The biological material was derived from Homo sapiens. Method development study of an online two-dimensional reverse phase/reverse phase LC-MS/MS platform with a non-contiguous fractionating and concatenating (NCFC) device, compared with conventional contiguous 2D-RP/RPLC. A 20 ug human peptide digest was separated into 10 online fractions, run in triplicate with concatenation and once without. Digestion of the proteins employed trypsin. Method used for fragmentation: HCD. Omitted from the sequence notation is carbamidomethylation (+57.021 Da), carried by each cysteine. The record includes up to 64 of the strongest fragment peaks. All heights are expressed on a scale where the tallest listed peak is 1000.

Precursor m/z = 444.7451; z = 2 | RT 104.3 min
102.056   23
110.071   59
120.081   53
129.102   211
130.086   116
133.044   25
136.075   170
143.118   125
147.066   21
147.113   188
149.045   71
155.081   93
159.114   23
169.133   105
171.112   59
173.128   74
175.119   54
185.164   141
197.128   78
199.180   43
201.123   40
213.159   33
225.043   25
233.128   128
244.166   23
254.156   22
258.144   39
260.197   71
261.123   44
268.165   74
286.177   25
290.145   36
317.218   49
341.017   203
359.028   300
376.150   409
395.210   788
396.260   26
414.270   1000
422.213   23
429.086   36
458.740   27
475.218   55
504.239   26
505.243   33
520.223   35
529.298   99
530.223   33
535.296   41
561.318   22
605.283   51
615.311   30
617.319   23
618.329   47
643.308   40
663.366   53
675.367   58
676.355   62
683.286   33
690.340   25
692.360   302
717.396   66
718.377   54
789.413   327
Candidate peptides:
1) VPYDPGLK, near certain
PTMs: none
Calculated monoisotopic mass: 887.4753 Da
Mass error: +0.4 ppm
Bond coverage: 7 of 7
From protein: Phosphatidylinositol 4,5-bisphosphate 3-kinase catalytic subunit gamma isoform (PIK3CG, P48736)
Position in protein: 785-792
Organism: Homo sapiens
Residues the ladder does not order: none
Assignments: 147.113 -> y1 | 260.197 -> y2 | 317.218 -> y3 | 414.270 -> y4 | 529.298 -> y5 | 692.360 -> y6 | 789.413 -> y7 | 395.210 -> y7++ | 197.128 -> b2 | 475.218 -> b4 | 129.102 -> y1-H2O | 130.086 -> y1-NH3 | 396.260 -> y4-H2O | 169.133 -> a2 | 143.118 -> int GL-CO | 155.081 -> int PG | 171.112 -> int GL | 233.128 -> int PY-CO | 261.123 -> int PY | 268.165 -> int PGL | 376.150 -> int PYD | 530.223 -> int PYDPG | 643.308 -> int PYDPGL | 136.075 -> Imm-Y